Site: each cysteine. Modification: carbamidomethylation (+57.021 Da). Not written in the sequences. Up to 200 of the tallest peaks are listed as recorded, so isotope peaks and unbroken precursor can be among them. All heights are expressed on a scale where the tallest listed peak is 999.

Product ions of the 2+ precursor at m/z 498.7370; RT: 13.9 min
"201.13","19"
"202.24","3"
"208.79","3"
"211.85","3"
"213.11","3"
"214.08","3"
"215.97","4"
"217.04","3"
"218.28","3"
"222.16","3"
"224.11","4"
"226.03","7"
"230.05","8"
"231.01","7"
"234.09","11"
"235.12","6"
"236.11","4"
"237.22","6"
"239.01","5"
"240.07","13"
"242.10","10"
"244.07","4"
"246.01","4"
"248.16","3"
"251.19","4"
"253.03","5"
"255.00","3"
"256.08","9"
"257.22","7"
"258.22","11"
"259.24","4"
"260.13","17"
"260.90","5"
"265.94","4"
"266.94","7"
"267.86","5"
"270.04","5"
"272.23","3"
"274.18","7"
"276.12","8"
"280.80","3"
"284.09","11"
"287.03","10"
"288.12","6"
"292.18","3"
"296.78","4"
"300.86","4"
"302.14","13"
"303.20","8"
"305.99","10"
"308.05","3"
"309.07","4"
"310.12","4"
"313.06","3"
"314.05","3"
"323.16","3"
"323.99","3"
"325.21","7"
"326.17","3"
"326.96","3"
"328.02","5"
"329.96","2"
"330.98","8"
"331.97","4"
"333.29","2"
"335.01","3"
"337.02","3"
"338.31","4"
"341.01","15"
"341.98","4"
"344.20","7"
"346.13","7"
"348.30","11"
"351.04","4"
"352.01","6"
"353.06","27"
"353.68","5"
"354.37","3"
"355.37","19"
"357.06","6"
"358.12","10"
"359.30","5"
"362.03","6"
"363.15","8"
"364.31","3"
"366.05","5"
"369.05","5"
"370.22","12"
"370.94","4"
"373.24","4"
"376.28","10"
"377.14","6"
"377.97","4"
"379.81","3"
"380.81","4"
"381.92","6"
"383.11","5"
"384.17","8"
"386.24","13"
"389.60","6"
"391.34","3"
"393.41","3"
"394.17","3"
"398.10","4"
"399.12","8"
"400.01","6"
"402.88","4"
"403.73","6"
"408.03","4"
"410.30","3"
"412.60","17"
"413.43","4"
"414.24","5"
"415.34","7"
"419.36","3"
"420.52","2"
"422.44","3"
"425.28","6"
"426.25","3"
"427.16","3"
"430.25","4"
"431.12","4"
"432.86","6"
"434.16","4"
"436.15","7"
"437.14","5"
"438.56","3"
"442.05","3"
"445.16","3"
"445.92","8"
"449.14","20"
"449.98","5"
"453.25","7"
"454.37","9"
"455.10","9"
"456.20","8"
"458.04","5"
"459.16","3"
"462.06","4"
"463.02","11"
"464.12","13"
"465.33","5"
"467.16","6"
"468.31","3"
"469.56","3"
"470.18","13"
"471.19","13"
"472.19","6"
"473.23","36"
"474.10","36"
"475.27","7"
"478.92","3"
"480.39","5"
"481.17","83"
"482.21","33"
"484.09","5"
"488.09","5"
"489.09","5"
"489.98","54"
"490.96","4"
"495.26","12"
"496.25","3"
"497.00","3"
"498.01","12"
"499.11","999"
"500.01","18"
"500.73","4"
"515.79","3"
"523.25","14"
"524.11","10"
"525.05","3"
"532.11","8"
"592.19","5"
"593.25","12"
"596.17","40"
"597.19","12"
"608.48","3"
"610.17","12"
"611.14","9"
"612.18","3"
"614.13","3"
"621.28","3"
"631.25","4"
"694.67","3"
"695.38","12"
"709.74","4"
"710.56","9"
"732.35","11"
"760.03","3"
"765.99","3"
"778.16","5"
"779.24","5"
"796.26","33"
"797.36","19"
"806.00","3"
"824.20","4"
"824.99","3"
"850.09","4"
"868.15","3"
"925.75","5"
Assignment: AETVM[Oxidation]SQSK
Certainty: 99%
Modified residues: oxidation on M5 | Molecular formula: C39H69N11O17S | Theoretical neutral mass: 995.4594 Da | Precursor error: +0.1 ppm | Backbone bonds with an ion: 5 of 8 | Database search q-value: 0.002
Peak labels:
* 201.13 = b(2)
* 234.09 = y(2)
* 284.09 = b(3)-H2O
* 302.14 = b(3)
* 348.30 = y(6)++
* 449.14 = y(4)
* 449.98 = y(4) isotope
* 489.98 = precursor-H2O++
* 596.17 = y(5)
* 597.19 = y(5) isotope
* 695.38 = y(6)
* 796.26 = y(7)
* 797.36 = y(7) isotope

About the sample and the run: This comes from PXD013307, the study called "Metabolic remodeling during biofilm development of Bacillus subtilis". Biological source: Bacillus subtilis subsp. subtilis NCIB 3610 = ATCC 6051 = DSM 10. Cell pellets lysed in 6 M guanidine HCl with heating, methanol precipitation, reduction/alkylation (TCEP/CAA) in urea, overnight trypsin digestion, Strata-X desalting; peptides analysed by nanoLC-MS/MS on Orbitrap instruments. Experimental condition: strain: NCIB 3610; material: pellicle biofilm cells; time: 32 h. Cleavage enzyme: trypsin. Peptides were fragmented with HCD. Fragment tolerance: 0.5 m/z.